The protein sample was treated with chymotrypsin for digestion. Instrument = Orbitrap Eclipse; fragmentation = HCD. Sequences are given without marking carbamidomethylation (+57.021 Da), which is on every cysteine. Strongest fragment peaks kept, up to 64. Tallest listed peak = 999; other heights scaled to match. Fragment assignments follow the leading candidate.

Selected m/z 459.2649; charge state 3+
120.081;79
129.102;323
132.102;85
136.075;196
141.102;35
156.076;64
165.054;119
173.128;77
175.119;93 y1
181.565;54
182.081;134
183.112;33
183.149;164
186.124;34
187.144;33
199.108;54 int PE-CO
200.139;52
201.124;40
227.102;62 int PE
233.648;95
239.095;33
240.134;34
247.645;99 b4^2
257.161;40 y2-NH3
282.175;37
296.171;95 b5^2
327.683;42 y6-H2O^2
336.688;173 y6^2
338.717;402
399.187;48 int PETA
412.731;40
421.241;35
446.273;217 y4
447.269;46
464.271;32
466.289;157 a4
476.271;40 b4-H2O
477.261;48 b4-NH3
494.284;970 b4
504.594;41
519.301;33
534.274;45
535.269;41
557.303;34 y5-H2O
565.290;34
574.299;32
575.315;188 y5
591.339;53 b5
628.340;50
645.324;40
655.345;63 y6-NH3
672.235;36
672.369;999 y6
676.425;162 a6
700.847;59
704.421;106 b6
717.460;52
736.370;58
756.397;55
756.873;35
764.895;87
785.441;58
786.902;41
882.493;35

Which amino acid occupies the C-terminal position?
R, that is, arginine.

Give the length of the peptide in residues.
12 residues long.

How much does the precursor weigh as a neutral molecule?
Neutral mass: 1374.773 Da; formula: (m/z − 1.00728) × 3.

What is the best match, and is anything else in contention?
LRSHPLPETAVR (secure, 99%)